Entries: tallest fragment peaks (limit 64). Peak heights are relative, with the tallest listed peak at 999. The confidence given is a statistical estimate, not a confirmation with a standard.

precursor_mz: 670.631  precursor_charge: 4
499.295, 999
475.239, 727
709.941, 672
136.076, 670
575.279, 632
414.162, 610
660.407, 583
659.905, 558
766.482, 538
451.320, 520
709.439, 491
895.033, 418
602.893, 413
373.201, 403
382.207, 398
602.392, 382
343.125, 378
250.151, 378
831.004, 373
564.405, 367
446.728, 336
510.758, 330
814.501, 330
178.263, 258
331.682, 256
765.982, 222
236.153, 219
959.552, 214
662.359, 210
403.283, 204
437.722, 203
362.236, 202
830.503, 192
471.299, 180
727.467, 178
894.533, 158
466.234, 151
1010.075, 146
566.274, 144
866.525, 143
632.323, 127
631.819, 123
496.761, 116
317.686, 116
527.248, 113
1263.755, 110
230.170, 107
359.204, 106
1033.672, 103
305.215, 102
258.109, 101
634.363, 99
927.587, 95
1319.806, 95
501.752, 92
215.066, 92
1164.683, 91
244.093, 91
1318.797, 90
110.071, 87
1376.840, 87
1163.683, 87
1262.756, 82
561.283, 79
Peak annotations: 110.071 is imm H | 136.076 is imm Y | 250.151 is b2++ | 258.109 is internal EGA | 305.215 is tag ion | 331.682 is b3++ | 362.236 is b1 | 373.201 is b4-H2O++ | 382.207 is b4++ | 403.283 is y4++ | 437.722 is b5-H2O++ | 446.728 is b5++ | 451.320 is y1 | 466.234 is b6-H2O++ | 471.299 is a2 | 475.239 is b6++ | 499.295 is b2 | 501.752 is b7-H2O++ | 510.758 is b7++ | 566.274 is b8-H2O++ | 575.279 is b8++ | 602.392 is y8++ | 602.893 is y8++ 13C | 631.819 is b9++ | 632.323 is b9++ 13C | 634.363 is a3 | 659.905 is y9++ | 660.407 is y9++ 13C | 662.359 is b3 | 709.439 is y10++ | 709.941 is y10++ 13C | 765.982 is y11++ | 830.503 is y12++ | 831.004 is y12++ 13C | 894.533 is y14++ | 1033.672 is y6 | 1318.797 is y9 | 1319.806 is y9 13C
Proposed peptide: (+304.21)-GHYTEGAELVDAVLDVVRK(+304.21)
Confidence: 0.99
Modified residues: a TMTpro tag on the N-terminus and a TMTpro tag on K19
Calculated mass: 2678.4889 Da
Matched intensity: 70%
Bond coverage: 14 of 18
Protein: Tubulin beta-4A chain (Tubb4a, Q9D6F9)
Taxon: Mus musculus
Stretches of unproven order: A12-V13, L14-D15, V16-R18

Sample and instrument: Source species: Mus musculus. Sample conditions: material: heart. Proteolysis: trypsin. The peptide ions were fragmented by HCD; the mass spectrometer was Orbitrap Fusion Lumos.